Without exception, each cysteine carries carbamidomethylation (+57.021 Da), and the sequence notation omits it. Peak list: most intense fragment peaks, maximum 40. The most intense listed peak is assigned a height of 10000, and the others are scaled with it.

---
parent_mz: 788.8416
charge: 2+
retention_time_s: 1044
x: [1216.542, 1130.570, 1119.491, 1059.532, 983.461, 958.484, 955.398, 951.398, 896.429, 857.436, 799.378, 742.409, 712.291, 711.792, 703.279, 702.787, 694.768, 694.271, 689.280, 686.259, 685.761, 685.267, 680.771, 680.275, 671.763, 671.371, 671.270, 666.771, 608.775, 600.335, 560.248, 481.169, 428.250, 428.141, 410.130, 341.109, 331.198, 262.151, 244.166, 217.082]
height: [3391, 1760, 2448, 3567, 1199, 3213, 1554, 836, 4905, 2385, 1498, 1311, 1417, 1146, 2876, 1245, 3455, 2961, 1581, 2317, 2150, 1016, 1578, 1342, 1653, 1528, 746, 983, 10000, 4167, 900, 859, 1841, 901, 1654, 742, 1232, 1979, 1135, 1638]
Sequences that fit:
* DTGSPPASEEATGDSR (0.90)
Mods: none; Elemental formula: C61H97N19O30; Explained intensity: 25%; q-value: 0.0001; Order taken from the database: D1-T2, G3-S4, P6-A7, S8-D14, S15-R16
Assigned peaks: 217.082: b2; 262.151: y2; 560.248: y11++; 608.775: y12++; 951.398: y9; 1119.491: y11; 1216.542: y12
Probable co-eluting peptide: TDSECSPPGGCPPSK, charge 2, m/z 788.32; its peaks: 331.198: y3; 428.250: y4; 799.378: y8; 896.429: y9; 983.461: y10

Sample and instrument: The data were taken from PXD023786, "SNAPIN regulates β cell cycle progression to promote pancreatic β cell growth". The analysed material came from Mus musculus. Anti-Flag immunoprecipitation eluates from Min6 cells were reduced with DTT, alkylated with iodoacetamide, digested with trypsin on 10 kDa filters (FASP), desalted on StageTips, and analysed by shotgun LC-MS/MS on an Orbitrap Fusion Lumos. Recorded for this sample: strain: Min6; material: pancreatic beta cell line cells; treatment: anti-Flag pull-down; extract: Flag immunoprecipitation eluate. The proteins were cleaved with trypsin. Precursors were fragmented using HCD; instrument: Orbitrap Fusion Lumos.